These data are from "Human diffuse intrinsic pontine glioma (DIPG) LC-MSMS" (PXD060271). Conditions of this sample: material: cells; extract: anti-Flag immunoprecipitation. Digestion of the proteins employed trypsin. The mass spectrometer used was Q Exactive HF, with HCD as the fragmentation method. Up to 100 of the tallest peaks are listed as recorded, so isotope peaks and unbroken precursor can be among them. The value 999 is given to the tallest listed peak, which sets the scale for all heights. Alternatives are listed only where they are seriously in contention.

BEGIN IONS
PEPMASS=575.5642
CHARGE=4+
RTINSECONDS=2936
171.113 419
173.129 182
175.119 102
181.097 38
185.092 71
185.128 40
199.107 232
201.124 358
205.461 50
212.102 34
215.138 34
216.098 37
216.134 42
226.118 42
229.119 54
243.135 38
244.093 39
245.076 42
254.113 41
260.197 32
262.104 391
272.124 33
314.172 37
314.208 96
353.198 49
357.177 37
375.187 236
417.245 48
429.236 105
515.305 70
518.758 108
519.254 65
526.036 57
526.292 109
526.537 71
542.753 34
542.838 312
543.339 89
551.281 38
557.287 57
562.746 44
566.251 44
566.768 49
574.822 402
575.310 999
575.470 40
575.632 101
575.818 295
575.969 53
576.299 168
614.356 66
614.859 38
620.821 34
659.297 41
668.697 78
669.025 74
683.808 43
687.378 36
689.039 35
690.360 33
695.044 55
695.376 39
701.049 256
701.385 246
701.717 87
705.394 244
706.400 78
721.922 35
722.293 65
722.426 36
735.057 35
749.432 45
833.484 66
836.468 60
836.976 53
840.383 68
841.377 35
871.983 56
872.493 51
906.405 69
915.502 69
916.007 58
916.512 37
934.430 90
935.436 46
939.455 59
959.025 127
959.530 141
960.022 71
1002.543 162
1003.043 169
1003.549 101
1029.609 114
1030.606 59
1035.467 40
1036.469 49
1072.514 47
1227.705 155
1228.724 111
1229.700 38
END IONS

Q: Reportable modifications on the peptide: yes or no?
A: Modifications to report: none.

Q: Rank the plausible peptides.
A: PTPSSSATQSKPTPVKPNYALK
Assignment confidence: 0.98

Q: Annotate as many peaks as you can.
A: 171.113 [a2+]; 181.097 [b2-H2O+]; 199.107 [b2+]; 244.093 [int SSS-H2O]; 254.113 [int PSS-H2O]; 260.197 [y2+]; 262.104 [int SSS]; 272.124 [int PSS]; 314.208 [y3-NH3+]; 353.198 [y6++]; 417.245 [y7++]; 515.305 [y9++]; 526.036 [y20++++]; 614.356 [y11++]; 614.859 [y11++ isotope]; 668.697 [y19+++]; 669.025 [y19+++ isotope]; 701.049 [y20+++]; 701.385 [y20+++ isotope]; 701.717 [y20+++ 2nd isotope]; 705.394 [y6+]; 706.400 [y6+ isotope]; 721.922 [y13++]; 722.426 [y13++ isotope]; 833.484 [y7+]; 836.468 [y15++]; 836.976 [y15++ isotope]; 840.383 [b9-NH3+]; 871.983 [y16++]; 872.493 [y16++ isotope]; 915.502 [y17++]; 916.007 [y17++ isotope]; 916.512 [y17++ 2nd isotope]; 959.025 [y18++]; 959.530 [y18++ isotope]; 1002.543 [y19++]; 1003.043 [y19++ isotope]; 1003.549 [y19++ 2nd isotope]; 1029.609 [y9+]; 1030.606 [y9+ isotope]; 1072.514 [b11+]; 1227.705 [y11+]